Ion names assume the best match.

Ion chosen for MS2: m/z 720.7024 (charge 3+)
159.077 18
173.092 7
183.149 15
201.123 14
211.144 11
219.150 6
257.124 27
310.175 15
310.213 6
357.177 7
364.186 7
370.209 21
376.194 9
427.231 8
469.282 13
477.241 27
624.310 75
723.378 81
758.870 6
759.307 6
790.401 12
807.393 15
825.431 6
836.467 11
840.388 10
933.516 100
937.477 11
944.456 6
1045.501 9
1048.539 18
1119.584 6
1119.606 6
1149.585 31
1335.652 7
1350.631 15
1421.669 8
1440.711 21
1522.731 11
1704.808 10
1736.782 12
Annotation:
y3 +SNR	376.194
y4 +T	477.241
y5 +F	624.310
y6 +V	723.378
y7 +I	836.467
y8 +P	933.516
y9 +D	1048.539
y10 +T	1149.585
y11 +E[+57.0215]	1335.652
b3 +GAQ	257.124
b4 +L	370.209
b5 +V	469.282
PI-CO internal	183.149
PI internal	211.144
PIV internal	310.213
GLE[+57.0215] internal	357.177
Peptide matches: {"GAQLVADGLE[+57.0215]TDPIVFTSNR": 0.85, "GAQLVAD[+57.0215]GLETDPIVFTSNR": 0.05}
Modified residues: carbamidomethylation on E10 | Formula: C93H150N26O33 | Mass error: -0.2 ppm | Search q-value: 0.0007 | Neutral mass: 2159.085 Da | Order not fixed by the main ion series: G1-Q3, A6-L9, S18-R20

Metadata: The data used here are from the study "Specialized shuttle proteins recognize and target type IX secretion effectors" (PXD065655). Taxon: Flavobacterium johnsoniae. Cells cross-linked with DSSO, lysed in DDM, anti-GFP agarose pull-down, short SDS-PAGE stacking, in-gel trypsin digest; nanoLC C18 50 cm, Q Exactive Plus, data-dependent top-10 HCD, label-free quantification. The sample: strain: CJ1827 (streptomycin-resistant derivative of ATCC 17061); material: cell lysate; medium: Casitone Yeast Extract (CYE); extract: anti-GFP co-immunoprecipitation after DSSO cross-linking. The protein sample was treated with trypsin for digestion. Measurements were performed with Q Exactive Plus as the instrument. Charge deconvolution was applied to those fragments whose charge was readable.